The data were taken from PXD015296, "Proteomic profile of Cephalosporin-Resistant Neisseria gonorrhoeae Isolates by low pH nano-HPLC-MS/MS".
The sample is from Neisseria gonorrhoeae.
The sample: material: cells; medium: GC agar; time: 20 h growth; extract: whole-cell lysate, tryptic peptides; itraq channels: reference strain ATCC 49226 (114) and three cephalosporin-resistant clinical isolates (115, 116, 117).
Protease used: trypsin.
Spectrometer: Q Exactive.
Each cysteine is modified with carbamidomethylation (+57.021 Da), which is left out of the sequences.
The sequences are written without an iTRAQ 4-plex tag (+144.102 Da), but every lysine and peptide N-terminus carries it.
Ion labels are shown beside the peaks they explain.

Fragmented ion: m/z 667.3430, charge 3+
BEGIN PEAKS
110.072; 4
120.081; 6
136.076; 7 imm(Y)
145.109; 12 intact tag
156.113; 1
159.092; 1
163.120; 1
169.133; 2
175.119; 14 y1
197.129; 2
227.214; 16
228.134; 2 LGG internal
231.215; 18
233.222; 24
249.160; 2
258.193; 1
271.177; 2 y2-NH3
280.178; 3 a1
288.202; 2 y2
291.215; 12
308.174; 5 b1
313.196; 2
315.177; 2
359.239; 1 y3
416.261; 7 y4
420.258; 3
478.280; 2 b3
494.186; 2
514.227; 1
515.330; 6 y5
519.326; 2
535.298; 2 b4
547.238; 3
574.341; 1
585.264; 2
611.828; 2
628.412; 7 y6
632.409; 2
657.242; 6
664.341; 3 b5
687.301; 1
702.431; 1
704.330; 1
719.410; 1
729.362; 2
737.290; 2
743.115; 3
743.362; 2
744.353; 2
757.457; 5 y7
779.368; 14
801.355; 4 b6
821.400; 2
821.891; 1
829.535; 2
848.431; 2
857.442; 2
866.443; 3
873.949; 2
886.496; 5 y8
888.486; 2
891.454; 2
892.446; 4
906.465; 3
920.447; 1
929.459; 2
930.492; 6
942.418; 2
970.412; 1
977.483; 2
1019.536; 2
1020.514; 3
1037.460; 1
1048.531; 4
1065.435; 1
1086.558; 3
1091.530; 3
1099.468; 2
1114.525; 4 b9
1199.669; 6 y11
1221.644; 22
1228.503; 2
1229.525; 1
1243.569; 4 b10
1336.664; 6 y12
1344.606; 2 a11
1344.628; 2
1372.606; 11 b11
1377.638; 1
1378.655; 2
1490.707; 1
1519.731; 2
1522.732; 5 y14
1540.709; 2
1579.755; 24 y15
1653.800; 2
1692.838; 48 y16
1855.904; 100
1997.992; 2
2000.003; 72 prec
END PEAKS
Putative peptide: YLGGEDLAEEEIVGALR with a sodium ion in place of a proton (+21.982 Da); the site is not settled (90%)
Organism: Neisseria gonorrhoeae | Precursor neutral mass: 1999.007 Da